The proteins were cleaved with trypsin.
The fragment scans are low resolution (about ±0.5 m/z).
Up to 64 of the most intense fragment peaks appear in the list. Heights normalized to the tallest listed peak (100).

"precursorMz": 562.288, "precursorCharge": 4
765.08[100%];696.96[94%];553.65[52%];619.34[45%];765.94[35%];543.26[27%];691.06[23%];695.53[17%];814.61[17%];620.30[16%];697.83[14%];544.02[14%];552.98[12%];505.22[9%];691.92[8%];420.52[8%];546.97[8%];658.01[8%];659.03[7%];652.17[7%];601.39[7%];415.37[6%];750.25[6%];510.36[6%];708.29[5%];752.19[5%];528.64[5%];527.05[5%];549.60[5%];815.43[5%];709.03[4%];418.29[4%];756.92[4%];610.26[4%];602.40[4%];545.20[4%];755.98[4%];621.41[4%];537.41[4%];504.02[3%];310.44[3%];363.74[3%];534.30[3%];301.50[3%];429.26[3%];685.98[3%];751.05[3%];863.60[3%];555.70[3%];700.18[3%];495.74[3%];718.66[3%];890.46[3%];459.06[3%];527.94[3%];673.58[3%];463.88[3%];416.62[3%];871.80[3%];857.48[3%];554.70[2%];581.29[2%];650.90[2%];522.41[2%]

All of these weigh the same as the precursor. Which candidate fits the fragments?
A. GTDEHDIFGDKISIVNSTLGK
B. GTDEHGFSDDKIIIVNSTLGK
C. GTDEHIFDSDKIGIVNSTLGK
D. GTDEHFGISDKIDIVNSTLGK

Candidate D: GTDEHFGISDKIDIVNSTLGK. Compare the matched b and y ions: 17 for A, 19 for B, 17 for C and 23 for D.

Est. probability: 99%
Fragment annotation: 418.29 (y4) | 505.22 (y5) | 543.26 (b15+++) | 619.34 (y6) | 620.30 (y6 iso1) | 691.06 (y19-H2O+++ or y19-NH3+++) | 695.53 (y13++) | 696.96 (y19+++) | 765.08 (b14++) | 814.61 (b15++) | 857.48 (b8)